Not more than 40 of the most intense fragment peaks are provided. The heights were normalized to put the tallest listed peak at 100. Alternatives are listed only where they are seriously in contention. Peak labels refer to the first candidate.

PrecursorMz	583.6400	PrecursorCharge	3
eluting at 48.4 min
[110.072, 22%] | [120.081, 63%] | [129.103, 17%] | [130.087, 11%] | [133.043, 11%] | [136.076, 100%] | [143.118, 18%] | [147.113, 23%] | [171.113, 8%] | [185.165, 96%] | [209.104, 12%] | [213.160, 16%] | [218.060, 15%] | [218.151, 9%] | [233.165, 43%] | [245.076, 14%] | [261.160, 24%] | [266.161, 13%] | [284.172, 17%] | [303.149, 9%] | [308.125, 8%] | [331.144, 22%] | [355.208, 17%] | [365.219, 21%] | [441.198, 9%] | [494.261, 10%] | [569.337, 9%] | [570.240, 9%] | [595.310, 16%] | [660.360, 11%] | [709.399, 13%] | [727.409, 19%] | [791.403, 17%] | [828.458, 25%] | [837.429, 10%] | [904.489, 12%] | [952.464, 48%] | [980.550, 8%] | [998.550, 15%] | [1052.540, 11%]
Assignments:
110.072 imm(H)
129.103 y1-H2O
130.087 y1-NH3
133.043 imm(C(cam))
136.076 imm(Y)
147.113 y1
266.161 y2-H2O
284.172 y2
308.125 b3
331.144 internal C[Carbamidomethyl]GI
355.208 y3
569.337 y5
709.399 y7-H2O
727.409 y7
828.458 y8
980.550 y10-H2O
998.550 y10
Putative peptide: SGYC[Carbamidomethyl]GILGLTGTTIAHK
P(correct): 99%
Mods: carbamidomethylation on C4; Elemental formula: C76H125N21O24S; Precursor mass error: +3.1 ppm; Intensity explained: 41%; Backbone bonds with an ion: 8 of 16; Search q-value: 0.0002; From protein: Methyl-accepting chemotaxis protein (TPE_1794, S6A0N4); Position in protein: 216-232; Neutral mass: 1747.898 Da

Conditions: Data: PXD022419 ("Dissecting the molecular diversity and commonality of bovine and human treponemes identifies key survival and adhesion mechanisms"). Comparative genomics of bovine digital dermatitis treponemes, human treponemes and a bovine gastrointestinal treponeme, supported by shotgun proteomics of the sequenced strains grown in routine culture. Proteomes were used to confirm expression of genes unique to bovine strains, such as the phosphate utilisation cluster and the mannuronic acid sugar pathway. Digest: trypsin. Instrument = Q Exactive.